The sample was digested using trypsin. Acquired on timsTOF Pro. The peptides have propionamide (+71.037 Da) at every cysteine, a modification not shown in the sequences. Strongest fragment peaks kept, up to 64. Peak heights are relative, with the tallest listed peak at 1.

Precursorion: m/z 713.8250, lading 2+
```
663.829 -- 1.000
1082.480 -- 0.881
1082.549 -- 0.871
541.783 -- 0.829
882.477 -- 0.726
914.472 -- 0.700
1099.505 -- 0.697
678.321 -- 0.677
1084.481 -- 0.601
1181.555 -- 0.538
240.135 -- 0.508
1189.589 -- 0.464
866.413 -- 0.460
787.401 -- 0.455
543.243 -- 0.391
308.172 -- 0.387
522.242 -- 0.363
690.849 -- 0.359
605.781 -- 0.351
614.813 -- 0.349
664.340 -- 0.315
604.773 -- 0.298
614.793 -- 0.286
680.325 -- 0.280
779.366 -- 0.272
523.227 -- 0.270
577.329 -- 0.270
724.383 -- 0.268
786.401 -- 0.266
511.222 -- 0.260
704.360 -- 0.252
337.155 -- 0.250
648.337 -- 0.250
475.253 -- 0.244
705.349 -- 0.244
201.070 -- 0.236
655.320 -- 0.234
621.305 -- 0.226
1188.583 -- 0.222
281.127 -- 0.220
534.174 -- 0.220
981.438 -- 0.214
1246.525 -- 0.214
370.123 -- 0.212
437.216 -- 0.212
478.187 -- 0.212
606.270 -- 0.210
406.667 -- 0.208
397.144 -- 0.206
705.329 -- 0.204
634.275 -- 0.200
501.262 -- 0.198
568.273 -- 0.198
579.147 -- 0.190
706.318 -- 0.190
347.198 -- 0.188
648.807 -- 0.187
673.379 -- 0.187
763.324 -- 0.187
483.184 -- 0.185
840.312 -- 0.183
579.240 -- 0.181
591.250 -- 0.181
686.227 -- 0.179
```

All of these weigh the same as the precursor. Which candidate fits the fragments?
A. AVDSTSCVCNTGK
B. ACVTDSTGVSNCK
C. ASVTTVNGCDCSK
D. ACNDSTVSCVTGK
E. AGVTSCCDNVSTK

Answer: B
Counting the matched b and y ions gives 0 for A, 8 for B, 1 for C, 1 for D and 0 for E.

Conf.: 0.99
Peak annotations: [(522.242, "y4"), (621.305, "y5"), (678.321, "y6"), (779.366, "y7"), (866.413, "y8"), (981.438, "y9"), (1082.480, "y10"), (1181.555, "y11")]